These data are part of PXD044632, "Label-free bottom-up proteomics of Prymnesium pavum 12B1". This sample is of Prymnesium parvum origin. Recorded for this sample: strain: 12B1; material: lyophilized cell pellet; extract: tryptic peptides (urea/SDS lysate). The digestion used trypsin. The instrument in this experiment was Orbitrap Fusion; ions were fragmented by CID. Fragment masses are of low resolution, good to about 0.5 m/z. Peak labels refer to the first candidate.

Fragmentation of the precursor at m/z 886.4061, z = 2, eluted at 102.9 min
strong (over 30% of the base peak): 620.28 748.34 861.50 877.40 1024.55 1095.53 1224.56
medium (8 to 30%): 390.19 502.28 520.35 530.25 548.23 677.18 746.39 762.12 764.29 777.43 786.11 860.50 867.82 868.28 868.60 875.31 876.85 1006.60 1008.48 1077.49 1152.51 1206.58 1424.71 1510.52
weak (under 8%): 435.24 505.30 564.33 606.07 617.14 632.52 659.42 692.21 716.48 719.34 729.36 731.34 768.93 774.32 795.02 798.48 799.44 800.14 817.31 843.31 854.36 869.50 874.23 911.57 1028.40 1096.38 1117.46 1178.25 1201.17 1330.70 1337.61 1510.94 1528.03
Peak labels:
| m/z | ion |
|---|---|
| 390.19 | y(3) +QSR |
| 505.30 | y(4) +D |
| 620.28 | y(5) +D |
| 748.34 | y(6) +Q |
| 861.50 | y(7) +I |
| 1008.48 | y(8) +F |
| 1095.53 | y(9) +S |
| 1224.56 | y(10) +E |
| 1337.61 | y(11) +I |
| 1424.71 | y(12) +S |
| 777.43 | y(13)(2+) +E |
| 435.24 | b(4) |
| 548.23 | b(5) +I |
| 677.18 | b(6) +E |
| 764.29 | b(7) +S |
| 911.57 | b(8) +F |
| 1024.55 | b(9) +I |
| 1152.51 | b(10) +Q |
| 731.34 | y(6)-NH3 |
| 843.31 | y(7)-H2O |
| 1077.49 | y(9)-H2O |
| 1206.58 | y(10)-H2O |
| 530.25 | b(5)-H2O |
| 659.42 | b(6)-H2O |
| 746.39 | b(7)-H2O |
| 1006.60 | b(9)-H2O |
| 520.35 | a(5) |
| 877.40 | p-H2O(2+) |
| 1096.38 | y(9) M+1 |
Matches:
* AFESIESFIQDDQSR, high
PTMs: none
Molecular formula: C76H114N20O29
Calculated monoisotopic mass: 1770.8061 Da
Error: -4.7 ppm
Intensity explained: 72%
Backbone bonds with an ion: 11 of 14
Protein match: 3-isopropylmalate dehydratase (AB1Y20_018241, A0AB34JRF4)
Location: 298-312
Order not shown by the fragments: A1-F2, Q13-R15